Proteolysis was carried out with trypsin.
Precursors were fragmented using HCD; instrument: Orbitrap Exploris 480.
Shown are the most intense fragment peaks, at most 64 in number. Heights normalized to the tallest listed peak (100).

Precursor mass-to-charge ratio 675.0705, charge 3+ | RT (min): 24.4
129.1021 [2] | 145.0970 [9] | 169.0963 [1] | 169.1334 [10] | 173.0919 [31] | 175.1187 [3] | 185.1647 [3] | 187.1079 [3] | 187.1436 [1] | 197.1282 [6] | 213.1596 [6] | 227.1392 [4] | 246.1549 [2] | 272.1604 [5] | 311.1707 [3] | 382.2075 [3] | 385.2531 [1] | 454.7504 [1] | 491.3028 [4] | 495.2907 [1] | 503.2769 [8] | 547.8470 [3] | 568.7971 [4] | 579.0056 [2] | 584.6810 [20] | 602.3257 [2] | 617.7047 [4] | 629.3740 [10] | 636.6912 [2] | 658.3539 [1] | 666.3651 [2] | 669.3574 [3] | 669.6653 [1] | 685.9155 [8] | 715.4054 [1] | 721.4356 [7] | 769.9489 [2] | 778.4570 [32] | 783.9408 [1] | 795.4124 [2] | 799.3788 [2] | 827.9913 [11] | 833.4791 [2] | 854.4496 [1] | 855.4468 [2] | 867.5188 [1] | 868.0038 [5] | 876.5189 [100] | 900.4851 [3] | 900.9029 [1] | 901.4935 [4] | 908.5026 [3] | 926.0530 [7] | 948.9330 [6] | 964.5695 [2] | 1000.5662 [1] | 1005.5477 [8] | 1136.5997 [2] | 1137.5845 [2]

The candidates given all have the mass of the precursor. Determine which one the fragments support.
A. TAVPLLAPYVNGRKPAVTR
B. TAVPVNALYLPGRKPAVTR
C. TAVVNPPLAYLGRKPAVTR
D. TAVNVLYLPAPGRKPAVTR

Candidate B: TAVPVNALYLPGRKPAVTR. The matched b and y ions number 6 for A, 12 for B, 7 for C and 7 for D.

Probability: 90%
Fragment assignments: a2 = 145.0970, int. PA = 169.0963, int. VP-CO = 169.1334, b2 = 173.0919, y1 = 175.1187, int. VP = 197.1282, b3 = 272.1604, int. PVN = 311.1707, int. PVNA = 382.2075, y9^2 = 491.3028, int. PVNAL = 495.2907, y10^2 = 547.8470, y16^3 = 584.6810, y17^3 = 617.7047, y11^2 = 629.3740, int. PVNALY = 658.3539, y12^2 = 685.9155, y13^2 = 721.4356, y14-NH3^2 = 769.9489, y14^2 = 778.4570, y15^2 = 827.9913, y8-NH3 = 867.5188, y16-NH3^2 = 868.0038, y16^2 = 876.5189, y17^2 = 926.0530, y9-NH3 = 964.5695
Likely also present: VIMPLEGSHPLR, charge 2, m/z 674.87; its peaks: b2 = 213.1596, y3 = 385.2531, y6 = 666.3651, y7 = 795.4124, y9 = 1005.5477